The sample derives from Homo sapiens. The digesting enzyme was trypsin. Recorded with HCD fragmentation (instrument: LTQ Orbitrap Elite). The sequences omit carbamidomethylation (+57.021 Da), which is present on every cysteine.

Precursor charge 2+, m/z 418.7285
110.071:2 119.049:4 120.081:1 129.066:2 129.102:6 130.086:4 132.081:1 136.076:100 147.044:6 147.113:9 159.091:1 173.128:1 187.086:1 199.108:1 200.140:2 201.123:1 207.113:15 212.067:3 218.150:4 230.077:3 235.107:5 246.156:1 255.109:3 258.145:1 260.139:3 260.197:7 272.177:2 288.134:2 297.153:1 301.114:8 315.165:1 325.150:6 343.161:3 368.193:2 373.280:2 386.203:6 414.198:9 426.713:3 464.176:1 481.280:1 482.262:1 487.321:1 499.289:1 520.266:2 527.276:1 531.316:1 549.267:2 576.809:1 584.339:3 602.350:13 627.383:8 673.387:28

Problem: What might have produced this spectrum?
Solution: YADNILK - 0.99

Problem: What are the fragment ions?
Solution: 129.102 is y1-H2O | 130.086 is y1-NH3 | 136.076 is immonium Y | 147.113 is y1 | 207.113 is a2 | 230.077 is internal DN | 235.107 is b2 | 260.197 is y2 | 301.114 is internal ADN | 343.161 is internal DNI | 373.280 is y3 | 414.198 is internal ADNI | 464.176 is b4 | 487.321 is y4 | 584.339 is y5-H2O | 602.350 is y5 | 673.387 is y6

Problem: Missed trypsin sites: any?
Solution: Missed sites: 0.

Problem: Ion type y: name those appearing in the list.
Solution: y1, y2, y3, y4, y5 and y6.